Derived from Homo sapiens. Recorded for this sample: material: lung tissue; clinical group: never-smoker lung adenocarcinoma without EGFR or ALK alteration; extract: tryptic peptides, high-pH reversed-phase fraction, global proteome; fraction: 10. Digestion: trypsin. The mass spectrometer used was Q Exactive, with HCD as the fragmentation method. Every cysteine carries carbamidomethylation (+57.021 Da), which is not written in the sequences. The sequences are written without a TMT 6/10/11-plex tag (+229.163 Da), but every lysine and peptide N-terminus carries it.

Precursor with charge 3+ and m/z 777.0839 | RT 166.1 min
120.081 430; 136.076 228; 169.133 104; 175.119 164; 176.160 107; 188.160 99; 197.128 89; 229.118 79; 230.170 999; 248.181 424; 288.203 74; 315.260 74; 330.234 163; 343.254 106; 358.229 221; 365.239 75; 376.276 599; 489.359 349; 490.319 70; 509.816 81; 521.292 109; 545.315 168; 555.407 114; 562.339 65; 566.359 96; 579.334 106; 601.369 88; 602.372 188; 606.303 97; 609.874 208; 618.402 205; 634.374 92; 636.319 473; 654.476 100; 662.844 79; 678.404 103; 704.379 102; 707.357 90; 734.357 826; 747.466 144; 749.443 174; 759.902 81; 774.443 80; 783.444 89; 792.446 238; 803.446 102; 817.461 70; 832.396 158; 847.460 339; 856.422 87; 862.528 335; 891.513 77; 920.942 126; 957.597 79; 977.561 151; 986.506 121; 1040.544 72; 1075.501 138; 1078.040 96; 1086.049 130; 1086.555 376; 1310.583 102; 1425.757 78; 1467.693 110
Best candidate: QYDAGRDGFIDLMELK (almost certain)
Error: +4.7 ppm
Explained intensity: 56%
Bonds covered: 10 of 15
Measured neutral mass: 2328.230 Da
Residues whose order the peaks leave open: G5-I10
Annotated peaks: intact tag at 230.17, b11 2+ at 734.36, y1 at 376.28, b3 at 636.32, imm. F at 120.08, y2 at 489.36, y13 2+ at 847.46, y5 at 862.53, imm. Y at 136.08, b1 at 358.23, y3 at 618.40, y4 at 749.44, a1 at 330.23, y6 at 977.56, b8-NH3 at 1075.50, b14 2+ at 920.94, y15 2+ at 986.51, b11 at 1467.69, b2 at 521.29, b4 at 707.36, b13 2+ at 856.42, int ID at 229.12